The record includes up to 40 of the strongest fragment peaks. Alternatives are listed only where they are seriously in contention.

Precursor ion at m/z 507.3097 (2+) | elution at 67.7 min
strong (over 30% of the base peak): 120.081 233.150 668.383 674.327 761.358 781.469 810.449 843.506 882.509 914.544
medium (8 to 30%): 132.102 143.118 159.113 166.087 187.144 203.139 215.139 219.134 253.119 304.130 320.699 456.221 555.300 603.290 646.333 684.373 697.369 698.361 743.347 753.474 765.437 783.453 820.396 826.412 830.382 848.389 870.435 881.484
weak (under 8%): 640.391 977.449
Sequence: VANNRIITL
P(correct): 0.99
PTMs: none
Elemental formula: C44H80N14O13
Calculated monoisotopic mass: 1012.6029 Da
Mass error: +1.9 ppm
Bonds covered: 6 of 8
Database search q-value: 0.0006
Observed mass: 1012.605 Da
Order taken from the database: N3-R5
Marked peaks:
132.102	y1
143.118	a2
215.139	y2-H2O
233.150	y2
555.300	b5
640.391	a6
668.383	b6
753.474	a7
781.469	b7
843.506	y7
882.509	b8
914.544	y8

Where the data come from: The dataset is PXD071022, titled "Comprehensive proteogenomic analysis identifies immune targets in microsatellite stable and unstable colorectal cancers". Derived from Homo sapiens. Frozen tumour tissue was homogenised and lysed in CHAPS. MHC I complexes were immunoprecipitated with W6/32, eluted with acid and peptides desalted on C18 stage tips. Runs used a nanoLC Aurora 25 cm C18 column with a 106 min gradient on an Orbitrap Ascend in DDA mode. Recorded for this sample: material: primary tumor tissue (colon); clinical group: gastrointestinal stromal tumor; extract: HLA class I peptides (W6/32 immunoprecipitation). The experiment did not involve protease digestion of the sample. Which instrument? Orbitrap Ascend.